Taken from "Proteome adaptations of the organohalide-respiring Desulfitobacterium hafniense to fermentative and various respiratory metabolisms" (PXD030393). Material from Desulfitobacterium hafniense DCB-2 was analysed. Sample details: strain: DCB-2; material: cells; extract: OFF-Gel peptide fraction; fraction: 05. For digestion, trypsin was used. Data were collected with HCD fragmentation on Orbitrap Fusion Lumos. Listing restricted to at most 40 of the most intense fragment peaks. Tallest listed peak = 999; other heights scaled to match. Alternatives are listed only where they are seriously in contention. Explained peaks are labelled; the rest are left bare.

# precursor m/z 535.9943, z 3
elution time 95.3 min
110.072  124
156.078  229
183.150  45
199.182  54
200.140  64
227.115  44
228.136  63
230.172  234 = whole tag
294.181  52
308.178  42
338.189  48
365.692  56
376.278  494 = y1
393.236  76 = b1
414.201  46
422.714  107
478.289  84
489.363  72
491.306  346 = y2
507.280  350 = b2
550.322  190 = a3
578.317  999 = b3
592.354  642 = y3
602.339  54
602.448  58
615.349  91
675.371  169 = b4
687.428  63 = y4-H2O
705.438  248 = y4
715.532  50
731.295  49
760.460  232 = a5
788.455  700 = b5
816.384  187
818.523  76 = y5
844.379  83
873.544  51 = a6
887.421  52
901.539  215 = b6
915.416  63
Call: [+229.1629]-YNAPILLTDK[+229.1629] (0.99)
Modified residues: a TMT 6/10/11-plex tag on the N-terminus and a TMT 6/10/11-plex tag on K10; Precursor error: +4.2 ppm; Intensity explained: 74%; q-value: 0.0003; Neutral mass: 1604.961 Da; Residues the ladder does not order: none